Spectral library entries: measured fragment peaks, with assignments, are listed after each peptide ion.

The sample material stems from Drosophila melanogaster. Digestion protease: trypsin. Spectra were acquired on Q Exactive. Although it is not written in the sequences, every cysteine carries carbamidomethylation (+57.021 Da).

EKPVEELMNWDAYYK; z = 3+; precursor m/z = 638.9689
• (104.0532 57) <imm(M)>
• (120.0807 75)
• (129.1021 90) <y1-H2O>
• (130.0860 23) <y1-NH3>
• (136.0754 70) <imm(Y)>
• (147.1122 41) <y1>
• (157.1333 49)
• (169.1331 56)
• (175.1190 26)
• (177.1018 27)
• (185.1280 79)
• (191.1177 24)
• (197.1277 43)
• (215.1385 20)
• (240.1344 44) <b2-H2O>
• (310.1754 43) <y2>
• (317.1755 50)
• (326.1696 26) <int PVE>
• (413.2388 25)
• (455.2104 49) <int PVEE>
• (510.2661 54)
• (544.2758 20) <y4>
• (563.2931 24)
• (623.3525 71)
• (659.3008 67) <y5>
• (678.3209 36)
• (712.3457 27) <b6>
• (752.3944 84)
• (775.3723 100)
• (807.4196 27) <b7-H2O>
• (825.4249 26) <b7>
• (845.3779 46) <y6>
• (865.4695 32)
• (866.4803 61)
• (959.4199 73) <y7>
• (980.5026 86)
• (1071.5265 24)
• (1093.5692 22)
• (1094.5928 65)
• (1165.6030 22)
How sure: near certain

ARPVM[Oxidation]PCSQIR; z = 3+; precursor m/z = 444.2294
• (101.0699 12) <imm(Q)>
• (115.0872 9)
• (130.0866 5)
• (136.0761 5)
• (147.1133 6)
• (167.0560 12)
• (169.1340 5)
• (173.1291 100)
• (175.1197 25) <y1>
• (197.1292 7)
• (201.1237 26)
• (211.1221 8) <b2-NH3>
• (228.1342 12)
• (257.1978 13)
• (268.1407 6)
• (327.2041 5)
• (359.0294 68)
• (360.2263 6)
• (371.2411 9)
• (388.2157 10)
• (396.2724 23) <a4>
• (422.8989 12) <p-CH4SO 3+>
• (423.5646 7)
• (424.2672 45) <b4>
• (441.2431 6)
• (459.2946 14)
• (470.3093 7)
• (479.3109 12)
• (503.2959 21) <y4>
• (507.3042 14) <b5-CH4SO>
• (570.3279 6)
• (571.3062 29) <b5>
• (587.3525 17)
• (626.2928 9)
• (663.3271 11) <y5>
• (686.4232 63)
• (688.4264 13)
• (754.3467 7)
• (760.3755 51) <y6>
• (1267.6753 50)
How sure: near certain

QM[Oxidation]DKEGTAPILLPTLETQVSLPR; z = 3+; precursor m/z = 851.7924
• (183.1492 7) <int PI-CO>
• (186.1236 13)
• (199.1084 4) <int PT>
• (211.1437 5) <int PI>
• (214.1188 17)
• (272.1715 13) <y2>
• (313.1870 21)
• (324.2291 4) <int PIL>
• (362.2024 3)
• (385.2568 4) <y3>
• (412.2564 6)
• (441.2337 4) <int PTLE>
• (472.2884 6) <y4>
• (699.4193 4) <y6>
• (800.4628 11) <y7>
• (877.3628 5) <b8>
• (928.5336 14)
• (929.5120 20) <y8>
• (956.4050 6) <b9-H2O>
• (974.4233 8) <b9>
• (1042.5835 9) <y9>
• (1057.5682 6)
• (1059.5063 6)
• (1069.4978 11) <b10-H2O>
• (1087.5011 20) <b10>
• (1143.6324 6) <y10>
• (1154.5840 4)
• (1172.5964 4) <a11>
• (1182.5851 11) <b11-H2O>
• (1200.5775 22) <b11>
• (1220.6311 10)
• (1221.6509 4)
• (1222.6713 6) <y11-H2O>
• (1240.6907 100) <y11>
• (1242.6866 8)
• (1291.6686 18)
• (1313.6821 5) <b12>
• (1390.7294 8)
• (1391.7523 3)
• (1489.7739 4)
How sure: near certain